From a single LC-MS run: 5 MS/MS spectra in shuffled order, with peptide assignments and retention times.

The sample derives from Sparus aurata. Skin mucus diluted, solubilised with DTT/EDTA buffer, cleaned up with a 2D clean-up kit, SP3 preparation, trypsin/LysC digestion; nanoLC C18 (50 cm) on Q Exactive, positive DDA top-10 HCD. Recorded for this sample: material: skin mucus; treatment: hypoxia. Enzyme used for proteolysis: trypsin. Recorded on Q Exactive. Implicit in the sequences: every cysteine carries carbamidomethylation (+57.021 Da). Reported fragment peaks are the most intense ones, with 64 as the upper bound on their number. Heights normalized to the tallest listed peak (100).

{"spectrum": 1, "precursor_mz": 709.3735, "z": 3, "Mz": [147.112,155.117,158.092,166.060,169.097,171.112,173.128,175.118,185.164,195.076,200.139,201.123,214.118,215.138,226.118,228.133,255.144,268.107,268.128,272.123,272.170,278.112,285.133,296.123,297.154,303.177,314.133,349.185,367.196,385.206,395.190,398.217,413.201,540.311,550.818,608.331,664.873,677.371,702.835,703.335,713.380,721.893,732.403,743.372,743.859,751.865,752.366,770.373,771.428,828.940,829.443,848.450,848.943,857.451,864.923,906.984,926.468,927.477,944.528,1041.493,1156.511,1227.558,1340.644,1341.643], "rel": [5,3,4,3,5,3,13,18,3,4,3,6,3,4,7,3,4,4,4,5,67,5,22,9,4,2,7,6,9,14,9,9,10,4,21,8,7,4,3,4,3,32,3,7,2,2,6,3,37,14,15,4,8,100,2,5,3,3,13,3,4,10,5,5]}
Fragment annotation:
mz,ion
857.451,y16(2+)
771.428,y14(2+)
721.893,y13(2+)
550.818,y10(2+)
175.118,y1
829.443,y15(2+) isotope
828.940,y15(2+)
385.206,a4
944.528,y9
173.128,int TV-CO
413.201,b4
296.123,b3-H2O
395.190,b4-H2O
608.331,y11(2+)
848.943,y16-NH3(2+)
314.133,b3
664.873,y12(2+)
201.123,int TV
272.123,int VGD
906.984,y17(2+)
677.371,y6
195.076,b2-H2O
158.092,y1-NH3
848.450,y16-H2O(2+)
171.112,int GI
200.139,int NI-CO
228.133,int NI
214.118,int VN
713.380,y13-NH3(2+)
303.177,y3
Best candidate: [Gln->pyro-Glu]-QTTVGDVNIDRPGIFNIAGR 0.99
Retention time: 130.8 min

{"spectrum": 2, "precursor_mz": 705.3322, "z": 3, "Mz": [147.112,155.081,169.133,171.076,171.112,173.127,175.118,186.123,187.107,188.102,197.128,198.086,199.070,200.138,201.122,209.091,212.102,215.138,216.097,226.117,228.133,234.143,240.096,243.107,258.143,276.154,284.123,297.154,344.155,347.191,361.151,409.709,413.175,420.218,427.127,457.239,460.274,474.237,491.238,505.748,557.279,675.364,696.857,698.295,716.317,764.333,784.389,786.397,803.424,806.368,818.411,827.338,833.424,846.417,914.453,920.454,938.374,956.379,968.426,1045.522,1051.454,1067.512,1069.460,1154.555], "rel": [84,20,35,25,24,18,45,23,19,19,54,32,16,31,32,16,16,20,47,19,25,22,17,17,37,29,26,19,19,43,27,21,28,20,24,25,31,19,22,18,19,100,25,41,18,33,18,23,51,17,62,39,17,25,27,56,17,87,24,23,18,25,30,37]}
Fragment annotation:
mz,ion
675.364,y6
956.379,b8
147.112,y1
197.128,a2
803.424,y7
347.191,y3
698.295,b6
827.338,b7
258.143,y2-H2O
460.274,y4
1069.460,b9
276.154,y2
914.453,y8-NH3
457.239,y8-H2O(2+)
786.397,y7-NH3
1045.522,y9
1051.454,b9-H2O
938.374,b8-H2O
Best candidate: [Gln->pyro-Glu]-QLDDKDEEINQQSQLAEK 0.99
Apparently also in the isolation window: GAQSFSTQLGQMR, 2+, precursor 705.84. Ions: y1 175.118, b4 344.155, y4 491.238, y7 833.424, y8 920.454, y10 1154.555
Retention time: 65.4 min

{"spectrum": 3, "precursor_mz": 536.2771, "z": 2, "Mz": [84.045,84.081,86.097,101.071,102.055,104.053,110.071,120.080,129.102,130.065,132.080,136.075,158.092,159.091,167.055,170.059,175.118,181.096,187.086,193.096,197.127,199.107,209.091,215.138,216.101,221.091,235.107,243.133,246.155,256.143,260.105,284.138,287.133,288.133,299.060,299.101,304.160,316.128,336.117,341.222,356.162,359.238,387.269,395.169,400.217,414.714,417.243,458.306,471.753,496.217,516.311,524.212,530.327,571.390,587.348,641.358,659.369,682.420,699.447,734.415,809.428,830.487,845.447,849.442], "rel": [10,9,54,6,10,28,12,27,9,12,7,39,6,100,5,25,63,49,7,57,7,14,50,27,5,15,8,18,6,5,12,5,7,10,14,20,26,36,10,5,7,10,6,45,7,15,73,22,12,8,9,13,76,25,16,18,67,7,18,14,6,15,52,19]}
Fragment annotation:
mz,ion
159.091,imm W
530.327,y4
417.243,y3
659.369,y5
175.118,y1
86.097,imm L/I
845.447,y6
209.091,b2-H2O
395.169,b3-H2O
316.128,int WE
304.160,y2
641.358,y5-H2O
414.714,y6-NH3(2+)
199.107,a2
524.212,b4-H2O
471.753,y7(2+)
102.055,a1
84.045,imm E-H2O
288.133,int WE-CO
287.133,y2-NH3
400.217,y3-NH3
158.092,y1-NH3
284.138,int PW
256.143,int PW-CO
Best candidate: EPWEILER 0.99
Apparently also in the isolation window: ELMQIVLAR, 2+, precursor 536.81. Ions: b2 243.133, y2 246.155, y3 359.238, y4 458.306, y5 571.390, y6 699.447, y7 830.487
Retention time: 101.9 min

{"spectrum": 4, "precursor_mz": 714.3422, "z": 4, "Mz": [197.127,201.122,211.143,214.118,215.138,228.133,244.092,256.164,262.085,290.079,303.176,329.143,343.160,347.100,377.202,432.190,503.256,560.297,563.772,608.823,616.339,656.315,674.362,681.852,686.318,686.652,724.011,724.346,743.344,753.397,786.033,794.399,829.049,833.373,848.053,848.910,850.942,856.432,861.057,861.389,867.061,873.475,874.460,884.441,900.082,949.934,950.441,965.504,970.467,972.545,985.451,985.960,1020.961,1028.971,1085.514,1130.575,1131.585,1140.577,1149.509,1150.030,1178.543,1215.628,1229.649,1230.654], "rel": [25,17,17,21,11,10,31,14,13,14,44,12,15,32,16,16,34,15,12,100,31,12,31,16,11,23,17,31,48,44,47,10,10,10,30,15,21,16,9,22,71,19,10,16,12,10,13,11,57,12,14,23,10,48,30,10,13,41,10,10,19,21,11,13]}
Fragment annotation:
mz,ion
867.061,y24(3+)
1028.971,y18(2+)
786.033,y21(3+)
303.176,y2
753.397,y6
503.256,y4
724.346,y19(3+) isotope
244.092,int EN
616.339,y5
848.053,y23(3+)
1085.514,y19(2+)
985.960,b20(2+)
214.118,int VGG
1178.543,y21(2+)
201.122,int LS
724.011,y19(3+)
884.441,y7
377.202,y6(2+)
848.910,y14(2+)
343.160,int VGGE
256.164,b3
985.451,y17(2+)
950.441,y16(2+) isotope
563.772,y9(2+)
900.082,y25(3+)
329.143,int AEQ
1150.030,y20(2+)
949.934,y16(2+)
829.049,y22(3+)
Best candidate: GVVGGEGELSASDRGDLENQMHIAEQR 0.99
Retention time: 84.9 min

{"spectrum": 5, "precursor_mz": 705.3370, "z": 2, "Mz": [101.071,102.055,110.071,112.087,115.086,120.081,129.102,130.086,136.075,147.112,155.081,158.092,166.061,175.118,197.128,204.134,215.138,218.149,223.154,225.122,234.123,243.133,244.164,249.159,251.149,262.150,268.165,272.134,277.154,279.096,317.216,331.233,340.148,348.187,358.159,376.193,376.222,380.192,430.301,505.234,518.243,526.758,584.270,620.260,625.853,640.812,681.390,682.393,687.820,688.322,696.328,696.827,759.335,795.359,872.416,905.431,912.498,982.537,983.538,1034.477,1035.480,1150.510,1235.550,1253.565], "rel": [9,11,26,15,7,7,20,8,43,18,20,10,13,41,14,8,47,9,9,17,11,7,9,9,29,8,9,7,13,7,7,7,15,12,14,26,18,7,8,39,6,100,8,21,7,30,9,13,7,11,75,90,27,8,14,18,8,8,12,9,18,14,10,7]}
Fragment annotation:
mz,ion
526.758,y8(2+)
696.827,parent-NH3(2+)
696.328,parent-H2O(2+)
215.138,a2
136.075,imm Y
175.118,y1
505.234,y4
640.812,y10(2+)
759.335,y6-NH3
376.193,y3
620.260,y5
905.431,b7
1035.480,y8-NH3
225.122,b2-H2O
112.087,imm R-NH3
340.148,b3-H2O
872.416,y7-NH3
1150.510,y9-NH3
358.159,b3
277.154,int YI
102.055,a1
158.092,y1-NH3
1235.550,b10
1034.477,b8
249.159,int YI-CO
584.270,y9(2+)
243.133,b2
272.134,y2-NH3
279.096,int DY
518.243,y8-NH3(2+)
Best candidate: ELDYIRDESNR 0.99
Retention time: 38.8 min